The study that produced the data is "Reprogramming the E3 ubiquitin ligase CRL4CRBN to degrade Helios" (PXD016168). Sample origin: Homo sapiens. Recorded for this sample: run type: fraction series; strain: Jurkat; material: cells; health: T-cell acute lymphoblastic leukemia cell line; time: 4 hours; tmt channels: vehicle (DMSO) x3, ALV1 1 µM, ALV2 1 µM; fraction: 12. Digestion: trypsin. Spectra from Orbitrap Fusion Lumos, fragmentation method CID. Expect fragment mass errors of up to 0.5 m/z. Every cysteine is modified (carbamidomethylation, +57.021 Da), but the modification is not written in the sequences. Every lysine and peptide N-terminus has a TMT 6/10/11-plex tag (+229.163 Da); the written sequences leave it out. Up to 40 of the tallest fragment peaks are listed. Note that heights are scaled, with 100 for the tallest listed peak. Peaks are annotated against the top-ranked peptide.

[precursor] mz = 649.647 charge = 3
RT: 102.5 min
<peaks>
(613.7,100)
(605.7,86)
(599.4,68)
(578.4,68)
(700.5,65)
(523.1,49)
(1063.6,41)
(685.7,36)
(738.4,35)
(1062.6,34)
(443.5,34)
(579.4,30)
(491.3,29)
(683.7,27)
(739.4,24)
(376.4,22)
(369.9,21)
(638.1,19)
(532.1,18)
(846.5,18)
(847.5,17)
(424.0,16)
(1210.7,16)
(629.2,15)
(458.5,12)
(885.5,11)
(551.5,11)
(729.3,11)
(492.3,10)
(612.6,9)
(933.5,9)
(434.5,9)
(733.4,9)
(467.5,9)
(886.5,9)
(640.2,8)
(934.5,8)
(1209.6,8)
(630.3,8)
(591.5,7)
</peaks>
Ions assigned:
y4++: 369.9
y1: 376.4
b5++: 424.0
y5++: 443.5
b6-H2O++: 458.5
b6++: 467.5
y2: 491.3
y2 13C: 492.3
b7-H2O++: 523.1
b7++: 532.1
y7++: 551.5
y3: 578.4
y3 13C: 579.4
b8++: 605.7
b9++: 685.7
b4: 733.4
y4: 738.4
b5: 846.5
y5: 885.5
b6: 933.5
b7: 1062.6
b8: 1209.6
Proposed sequence: EMQDLSEFCSDK (almost certain)
Mods: only the fixed ones; Molecular formula: C76[13C]8H133N17[15N]2O29S2; Calculated mass: 1945.9167 Da; Matched intensity: 56%; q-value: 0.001; From protein: PAT complex subunit CCDC47 (CCDC47, Q96A33); Location: 275-286; Organism: Homo sapiens; Neutral mass: 1945.919 Da